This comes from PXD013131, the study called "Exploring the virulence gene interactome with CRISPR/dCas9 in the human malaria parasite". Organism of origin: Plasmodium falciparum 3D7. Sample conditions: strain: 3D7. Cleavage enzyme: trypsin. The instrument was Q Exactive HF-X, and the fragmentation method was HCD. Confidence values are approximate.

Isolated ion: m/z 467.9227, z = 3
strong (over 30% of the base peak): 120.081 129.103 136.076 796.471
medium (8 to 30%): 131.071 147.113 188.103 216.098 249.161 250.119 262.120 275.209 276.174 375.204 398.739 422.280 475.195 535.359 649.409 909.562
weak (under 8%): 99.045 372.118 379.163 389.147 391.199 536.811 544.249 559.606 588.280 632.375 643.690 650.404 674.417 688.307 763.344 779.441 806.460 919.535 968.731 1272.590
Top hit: NTNYLFNLFKK
Match probability: 99%
Other contenders: none close
Mods: none; Elemental formula: C67H100N16O17; Calculated mass: 1400.7452 Da; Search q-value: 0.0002; From protein: Rhoptry protein (PF3D7_1229300, Q8I5C6); Position in protein: 172-182; Organism: Plasmodium falciparum; Measured neutral mass: 1400.746 Da
Peak annotations: {"120.081": "Imm-F", "129.103": "y1-H2O", "136.076": "Imm-Y", "147.113": "y1", "188.103": "a2", "216.098": "b2", "262.120": "internal FN", "275.209": "y2", "276.174": "internal FK", "375.204": "internal LFN", "379.163": "internal TNY", "391.199": "internal NYL", "398.739": "y6(2+)", "422.280": "y3", "475.195": "b4-H2O", "535.359": "y4", "536.811": "y8(2+)", "588.280": "b5-H2O", "632.375": "y5-NH3", "649.409": "y5", "779.441": "y6-NH3", "796.471": "y6", "909.562": "y7"}